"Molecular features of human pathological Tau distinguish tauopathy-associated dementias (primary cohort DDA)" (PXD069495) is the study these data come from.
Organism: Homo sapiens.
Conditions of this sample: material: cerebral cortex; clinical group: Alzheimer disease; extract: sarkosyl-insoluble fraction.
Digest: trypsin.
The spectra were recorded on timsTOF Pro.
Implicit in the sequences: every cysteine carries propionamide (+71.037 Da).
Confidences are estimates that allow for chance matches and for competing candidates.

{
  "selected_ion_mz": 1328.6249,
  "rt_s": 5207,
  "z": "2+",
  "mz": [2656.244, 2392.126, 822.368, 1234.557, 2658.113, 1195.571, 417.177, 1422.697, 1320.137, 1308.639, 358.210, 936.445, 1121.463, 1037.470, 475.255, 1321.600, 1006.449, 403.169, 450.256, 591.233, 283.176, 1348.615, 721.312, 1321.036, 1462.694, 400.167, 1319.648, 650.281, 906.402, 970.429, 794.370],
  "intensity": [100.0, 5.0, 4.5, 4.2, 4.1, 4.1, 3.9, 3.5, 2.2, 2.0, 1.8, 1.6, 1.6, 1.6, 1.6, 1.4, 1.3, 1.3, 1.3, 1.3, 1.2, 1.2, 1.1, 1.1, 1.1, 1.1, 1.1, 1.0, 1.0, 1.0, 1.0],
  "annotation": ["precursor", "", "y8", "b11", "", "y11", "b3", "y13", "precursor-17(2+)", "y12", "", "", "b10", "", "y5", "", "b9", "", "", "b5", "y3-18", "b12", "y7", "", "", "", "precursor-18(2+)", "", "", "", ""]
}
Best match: CELSSSVQTDINLPYLTMDSSGPK
Certainty: 90%
Alternative assignments: -
Mods: only the fixed ones | Chemical formula: C112H182N28O42S2 | Intensity explained: 84% | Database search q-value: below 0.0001 | Source protein: Stress-70 protein, mitochondrial (HSPA9, P38646) | Residues: 317-340 | Taxon: Homo sapiens | Neutral mass: 2655.235 Da | Residues the ladder does not order: C1-L3, S6-T9, P14-L16, M18-D19, S20-K24